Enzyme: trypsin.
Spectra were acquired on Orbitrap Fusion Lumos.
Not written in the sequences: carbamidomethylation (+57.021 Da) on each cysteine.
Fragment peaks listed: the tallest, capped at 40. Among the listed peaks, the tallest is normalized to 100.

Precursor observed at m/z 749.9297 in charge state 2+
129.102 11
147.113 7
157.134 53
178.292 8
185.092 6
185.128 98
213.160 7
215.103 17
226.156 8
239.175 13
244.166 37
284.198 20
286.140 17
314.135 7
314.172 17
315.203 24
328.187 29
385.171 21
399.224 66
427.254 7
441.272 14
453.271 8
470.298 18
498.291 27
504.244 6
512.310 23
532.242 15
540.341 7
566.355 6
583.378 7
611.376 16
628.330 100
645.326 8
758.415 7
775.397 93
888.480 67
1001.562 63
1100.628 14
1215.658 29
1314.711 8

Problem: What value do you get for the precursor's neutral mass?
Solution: 1497.845 Da, calculated as (m/z − 1.00728) × 2.

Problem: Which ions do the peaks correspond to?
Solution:
m/z 147.113: y(1)+ +K
m/z 244.166: y(2)+ +P
m/z 315.203: y(3)+ +A
m/z 628.330: y(6)+ +PSE
m/z 775.397: y(7)+ +F
m/z 888.480: y(8)+ +L
m/z 1001.562: y(9)+ +L
m/z 1100.628: y(10)+ +V
m/z 1215.658: y(11)+ +D
m/z 185.128: b(2)+ +AL
m/z 284.198: b(3)+ +V
m/z 399.224: b(4)+ +D
m/z 498.291: b(5)+ +V
m/z 611.376: b(6)+ +L
m/z 129.102: y(1)-H2O+
m/z 226.156: y(2)-H2O+
m/z 157.134: a(2)+
m/z 470.298: a(5)+
m/z 583.378: a(6)+
m/z 185.092: internal-PS
m/z 213.160: internal-LV
m/z 215.103: internal-VD
m/z 314.135: internal-PSE
m/z 314.172: internal-VDV
m/z 328.187: internal-LVD
m/z 385.171: internal-PSEA
m/z 427.254: internal-LVDV
m/z 441.272: internal-DVLL

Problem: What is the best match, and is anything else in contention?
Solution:
1) ALVDVLLFPSEAPK - high, 99%